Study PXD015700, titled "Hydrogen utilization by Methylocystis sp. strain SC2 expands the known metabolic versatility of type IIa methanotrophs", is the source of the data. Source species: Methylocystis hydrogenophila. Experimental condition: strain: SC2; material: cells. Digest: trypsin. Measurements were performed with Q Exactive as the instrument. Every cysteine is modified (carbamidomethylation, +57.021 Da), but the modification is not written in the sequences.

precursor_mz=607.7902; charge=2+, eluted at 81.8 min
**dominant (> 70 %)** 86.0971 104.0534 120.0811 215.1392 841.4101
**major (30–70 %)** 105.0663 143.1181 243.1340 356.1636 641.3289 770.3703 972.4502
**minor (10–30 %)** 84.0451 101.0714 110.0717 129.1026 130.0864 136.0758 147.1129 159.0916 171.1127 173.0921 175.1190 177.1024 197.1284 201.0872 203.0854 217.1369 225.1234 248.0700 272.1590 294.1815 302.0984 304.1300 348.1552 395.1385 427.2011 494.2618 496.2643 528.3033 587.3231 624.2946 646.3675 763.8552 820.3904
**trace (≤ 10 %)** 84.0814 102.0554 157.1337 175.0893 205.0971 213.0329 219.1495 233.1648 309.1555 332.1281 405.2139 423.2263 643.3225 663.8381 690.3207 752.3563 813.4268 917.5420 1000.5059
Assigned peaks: 147.1129 y1 +K | 294.1815 y2 +F | 423.2263 y3 +E | 494.2618 y4 +A | 641.3289 y5 +F | 770.3703 y6 +E | 841.4101 y7 +A | 972.4502 y8 +M | 243.1340 b2 +EL | 129.1026 y1-18 | 130.0864 y1-17 | 405.2139 y3-18 | 752.3563 y6-18 | 225.1234 b2-18 | 356.1636 b3-18 | 427.2011 b4-18 | 102.0554 a1 | 215.1392 a2 | 173.0921 AE-28 internal | 175.0893 MA-28 internal | 201.0872 AE internal | 203.0854 MA internal | 332.1281 MAE internal | 348.1552 AEF internal | 84.0451 immonium E-18 | 84.0814 immonium K-17 | 86.0971 immonium L/I | 104.0534 immonium M | 120.0811 immonium F
Proposed sequence: ELMAEFAEFK
Certainty: firm
Elemental formula: C56H83N11O17S
Mass error: -2.5 ppm
Intensity explained: 61%
Backbone bonds with an ion: 8 of 9
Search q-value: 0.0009
Precursor neutral mass: 1213.566 Da
Order not shown by the fragments: E1-L2